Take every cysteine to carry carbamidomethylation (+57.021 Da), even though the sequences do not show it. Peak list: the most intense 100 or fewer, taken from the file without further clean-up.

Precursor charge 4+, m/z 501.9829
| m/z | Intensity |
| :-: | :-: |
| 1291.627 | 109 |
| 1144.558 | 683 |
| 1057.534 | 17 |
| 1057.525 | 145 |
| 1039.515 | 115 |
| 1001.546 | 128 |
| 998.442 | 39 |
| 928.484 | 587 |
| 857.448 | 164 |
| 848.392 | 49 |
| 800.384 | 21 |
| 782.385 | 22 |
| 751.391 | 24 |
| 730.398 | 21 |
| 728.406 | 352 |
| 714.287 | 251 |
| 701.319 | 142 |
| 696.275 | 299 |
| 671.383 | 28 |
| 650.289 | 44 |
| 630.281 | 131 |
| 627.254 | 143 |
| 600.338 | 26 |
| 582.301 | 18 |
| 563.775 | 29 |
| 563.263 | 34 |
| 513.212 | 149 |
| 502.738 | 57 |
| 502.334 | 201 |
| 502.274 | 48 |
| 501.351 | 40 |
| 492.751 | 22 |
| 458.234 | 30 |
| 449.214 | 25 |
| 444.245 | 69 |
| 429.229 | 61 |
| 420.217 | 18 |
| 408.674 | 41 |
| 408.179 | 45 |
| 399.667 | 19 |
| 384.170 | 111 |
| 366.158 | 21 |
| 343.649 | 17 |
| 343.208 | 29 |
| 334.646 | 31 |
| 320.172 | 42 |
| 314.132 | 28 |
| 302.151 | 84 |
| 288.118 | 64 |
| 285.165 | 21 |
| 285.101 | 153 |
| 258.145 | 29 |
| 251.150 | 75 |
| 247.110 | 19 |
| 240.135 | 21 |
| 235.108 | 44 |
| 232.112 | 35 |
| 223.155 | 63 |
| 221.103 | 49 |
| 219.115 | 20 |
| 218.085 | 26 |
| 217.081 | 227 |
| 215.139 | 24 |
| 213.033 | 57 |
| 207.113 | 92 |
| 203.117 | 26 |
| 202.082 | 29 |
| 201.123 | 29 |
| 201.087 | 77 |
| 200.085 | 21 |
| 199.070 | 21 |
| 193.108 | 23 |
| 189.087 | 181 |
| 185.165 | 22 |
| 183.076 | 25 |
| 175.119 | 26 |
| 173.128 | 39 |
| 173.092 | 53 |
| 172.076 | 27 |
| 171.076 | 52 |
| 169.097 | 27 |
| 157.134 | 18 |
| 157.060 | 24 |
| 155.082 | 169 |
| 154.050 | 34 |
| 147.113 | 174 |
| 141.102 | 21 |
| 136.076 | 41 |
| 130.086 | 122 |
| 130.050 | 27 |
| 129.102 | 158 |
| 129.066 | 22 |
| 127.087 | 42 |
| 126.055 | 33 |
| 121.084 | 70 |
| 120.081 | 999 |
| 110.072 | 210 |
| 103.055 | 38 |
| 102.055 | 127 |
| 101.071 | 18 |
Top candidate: HM(+15.99)VENSFSEAEGARPAEK
Estimated probability: 0.99
Monoisotopic mass: 2003.9007 Da | Matched intensity: 74% | Cleavages seen: 13 of 17 | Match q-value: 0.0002 | From protein: Matrilin-4 isoform X1 (matn4, A0AC58JRA4) | Location: 797-814 | Species: Danio rerio | Precursor neutral mass: 2003.902 Da | Order taken from the database: H1-M2, A13-R14, P15-E17
Peak labels:
101.071  internal-GA-CO
102.055  imm E
110.072  imm H
120.081  imm F
121.084  imm F 13C
129.066  internal-GA
129.102  y1-H2O
130.086  y1-NH3
141.102  internal-PA-CO
147.113  y1
169.097  internal-PA
173.092  internal-EA-CO
183.076  internal-EA-H2O
189.087  internal-SE-CO
199.070  internal-SE-H2O
201.087  internal-EA
202.082  internal-NS
207.113  internal-SF-CO
217.081  internal-SE
218.085  internal-SE 13C
219.115  internal-M(+15.99)V-CO
221.103  b2-CH4SO
235.108  internal-SF
247.110  internal-M(+15.99)V
258.145  y2-H2O
285.101  b2
285.165  internal-GAR
288.118  internal-SEA
314.132  b5++
320.172  b3-CH4SO
366.158  b3-H2O
384.170  b3
420.217  y8-H2O++
429.229  y8++
444.245  y4
449.214  b4-CH4SO
513.212  b4
563.775  y11-H2O++
627.254  b5
650.289  b6-CH4SO
671.383  y6
696.275  b6-H2O
714.287  b6
728.406  y7
857.448  y8
928.484  y9
1039.515  y10-H2O
1057.525  y10
1144.558  y11
1291.627  y12

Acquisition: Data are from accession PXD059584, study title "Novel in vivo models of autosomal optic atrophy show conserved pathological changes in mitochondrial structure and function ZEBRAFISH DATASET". The sample under study is from Danio rerio. Digest: trypsin. Data were collected on Q Exactive. Processing: isotope clusters collapsed and converted to charge 1; other peaks left as measured.